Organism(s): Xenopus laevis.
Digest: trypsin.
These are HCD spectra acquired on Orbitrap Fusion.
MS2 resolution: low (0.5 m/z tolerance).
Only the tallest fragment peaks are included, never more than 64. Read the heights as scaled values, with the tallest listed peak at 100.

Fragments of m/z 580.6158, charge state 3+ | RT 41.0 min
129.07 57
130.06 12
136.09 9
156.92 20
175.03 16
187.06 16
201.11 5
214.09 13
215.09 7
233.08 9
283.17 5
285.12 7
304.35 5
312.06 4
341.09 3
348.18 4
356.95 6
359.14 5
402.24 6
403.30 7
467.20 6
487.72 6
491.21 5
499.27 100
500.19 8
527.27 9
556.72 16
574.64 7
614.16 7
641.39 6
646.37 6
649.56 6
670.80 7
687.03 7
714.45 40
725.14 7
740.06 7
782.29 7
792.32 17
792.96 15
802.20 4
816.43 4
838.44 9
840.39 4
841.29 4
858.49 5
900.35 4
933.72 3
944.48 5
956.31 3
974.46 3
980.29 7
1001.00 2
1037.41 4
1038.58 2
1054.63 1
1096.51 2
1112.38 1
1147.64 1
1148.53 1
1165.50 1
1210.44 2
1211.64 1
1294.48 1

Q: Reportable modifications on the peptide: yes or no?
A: No, none.

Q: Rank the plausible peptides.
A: GVGVSLDDPYENYRR (99%)

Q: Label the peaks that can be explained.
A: 175.03 [y1]; 900.35 [y6]; 499.27 [y7 2+]; 1112.38 [y8]; 556.72 [y8 2+]; 614.16 [y9 2+]; 670.80 [y10 2+]; 714.45 [y11 2+]; 792.32 [y13 2+]; 214.09 [b3]; 840.39 [b9]; 1210.44 [y9-NH3]; 129.07 [a2]; 156.92 [b2 or y1-H2O]; 136.09 [Imm-Y]; 1211.64 [y9-NH3 isotope]

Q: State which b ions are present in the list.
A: b3 and b9.